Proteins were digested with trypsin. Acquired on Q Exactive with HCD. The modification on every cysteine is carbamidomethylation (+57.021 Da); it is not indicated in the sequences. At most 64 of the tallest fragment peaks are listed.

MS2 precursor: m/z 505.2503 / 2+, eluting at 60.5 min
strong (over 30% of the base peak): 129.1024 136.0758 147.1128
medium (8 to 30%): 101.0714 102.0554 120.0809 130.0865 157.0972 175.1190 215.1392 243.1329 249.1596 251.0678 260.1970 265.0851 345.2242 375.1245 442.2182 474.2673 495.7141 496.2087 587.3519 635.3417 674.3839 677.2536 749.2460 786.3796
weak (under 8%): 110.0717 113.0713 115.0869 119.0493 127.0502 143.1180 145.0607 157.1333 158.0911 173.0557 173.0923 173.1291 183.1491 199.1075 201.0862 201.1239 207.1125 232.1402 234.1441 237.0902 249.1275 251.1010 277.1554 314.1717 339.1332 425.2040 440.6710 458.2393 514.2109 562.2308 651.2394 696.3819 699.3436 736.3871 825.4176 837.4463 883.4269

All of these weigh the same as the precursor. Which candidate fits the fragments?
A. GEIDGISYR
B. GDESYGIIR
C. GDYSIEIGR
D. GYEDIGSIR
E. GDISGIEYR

(C)

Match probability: 0.99
Matched peaks: imm. Y (136.0758), y6 (674.3839), imm. E (102.0554), y4 (474.2673), y1 (175.1190), y5 (587.3519), y3 (345.2242), y2 (232.1402), b2 (173.0557), y7 (837.4463), y1-17 (158.0911), a2 (145.0607)